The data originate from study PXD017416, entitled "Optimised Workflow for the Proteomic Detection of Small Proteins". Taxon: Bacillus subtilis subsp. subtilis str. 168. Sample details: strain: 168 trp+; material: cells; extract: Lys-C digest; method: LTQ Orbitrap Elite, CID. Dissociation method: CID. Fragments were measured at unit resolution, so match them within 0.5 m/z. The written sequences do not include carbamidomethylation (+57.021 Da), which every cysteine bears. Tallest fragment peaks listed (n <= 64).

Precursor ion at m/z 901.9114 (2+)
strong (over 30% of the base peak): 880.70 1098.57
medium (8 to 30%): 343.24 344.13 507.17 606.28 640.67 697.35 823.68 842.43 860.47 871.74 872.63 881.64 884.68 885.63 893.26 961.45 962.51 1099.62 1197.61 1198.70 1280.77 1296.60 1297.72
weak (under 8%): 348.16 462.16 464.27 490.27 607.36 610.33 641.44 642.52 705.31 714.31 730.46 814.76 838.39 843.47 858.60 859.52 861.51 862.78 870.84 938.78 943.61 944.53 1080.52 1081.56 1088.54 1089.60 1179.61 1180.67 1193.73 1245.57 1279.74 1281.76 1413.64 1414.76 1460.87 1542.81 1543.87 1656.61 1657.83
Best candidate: [Carbamyl]-NWYVVHTYSGYENK
Match confidence: 0.90
Close rivals: none
PTMs: carbamylation on the N-terminus
Molecular formula: C83H111N21O25
Precursor error: +1.2 ppm
Matched intensity: 53%
Bond coverage: 12 of 13
Protein's organism: Bacillus subtilis
Neutral mass: 1801.808 Da
Residues whose order the peaks leave open: G10-Y11
Assignments:
* 344.13 = b2
* 490.27 = b3-NH3
* 507.17 = b3
* 606.28 = b4
* 607.36 = b4 isotope
* 610.33 = y5
* 697.35 = y6
* 705.31 = b5
* 730.46 = y12^2+
* 823.68 = y13^2+
* 842.43 = b6
* 860.47 = y7
* 861.51 = y7 isotope
* 893.26 = precursor-H2O^2+
* 943.61 = b7
* 944.53 = b7 isotope
* 961.45 = y8
* 962.51 = y8 isotope
* 1080.52 = y9-H2O
* 1088.54 = b8-H2O
* 1098.57 = y9
* 1099.62 = y9 isotope
* 1179.61 = y10-H2O
* 1197.61 = y10
* 1198.70 = y10 isotope
* 1296.60 = y11
* 1297.72 = y11 isotope
* 1413.64 = b11
* 1414.76 = b11 isotope
* 1542.81 = b12
* 1543.87 = b12 isotope
* 1656.61 = b13